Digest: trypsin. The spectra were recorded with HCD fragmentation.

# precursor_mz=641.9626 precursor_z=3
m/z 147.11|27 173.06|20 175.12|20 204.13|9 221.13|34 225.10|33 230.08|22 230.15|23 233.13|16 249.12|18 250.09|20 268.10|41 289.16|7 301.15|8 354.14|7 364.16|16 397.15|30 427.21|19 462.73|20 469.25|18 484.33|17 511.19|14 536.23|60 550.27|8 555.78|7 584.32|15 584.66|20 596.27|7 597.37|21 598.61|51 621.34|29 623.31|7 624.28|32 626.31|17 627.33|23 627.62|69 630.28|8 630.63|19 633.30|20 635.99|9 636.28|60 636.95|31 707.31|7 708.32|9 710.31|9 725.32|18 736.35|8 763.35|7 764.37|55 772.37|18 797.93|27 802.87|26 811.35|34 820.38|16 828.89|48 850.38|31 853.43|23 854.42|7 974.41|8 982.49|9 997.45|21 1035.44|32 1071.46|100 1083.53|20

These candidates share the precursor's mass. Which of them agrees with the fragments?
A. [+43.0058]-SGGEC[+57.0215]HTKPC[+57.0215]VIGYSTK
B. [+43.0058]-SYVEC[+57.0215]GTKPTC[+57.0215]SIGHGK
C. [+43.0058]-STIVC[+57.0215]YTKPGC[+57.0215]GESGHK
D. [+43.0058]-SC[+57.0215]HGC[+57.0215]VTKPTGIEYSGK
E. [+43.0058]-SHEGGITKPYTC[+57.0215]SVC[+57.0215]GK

[+43.0058]-SHEGGITKPYTC[+57.0215]SVC[+57.0215]GK, option E.

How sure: high
Ion assignments:
147.11	y1
204.13	y2
364.16	y3
550.27	y5
710.31	y6
811.35	y7
974.41	y8
1071.46	y9
536.23	y9++
764.37	y14++
828.89	y15++
598.61	y16+++
268.10	b2
397.15	b3
511.19	b5
624.28	b6
725.32	b7
853.43	b8
427.21	b8++
820.38	y15-NH3++
250.09	b2-H2O
707.31	b7-H2O
596.27	a6
636.28	prec-NH3+++
230.15	int. TK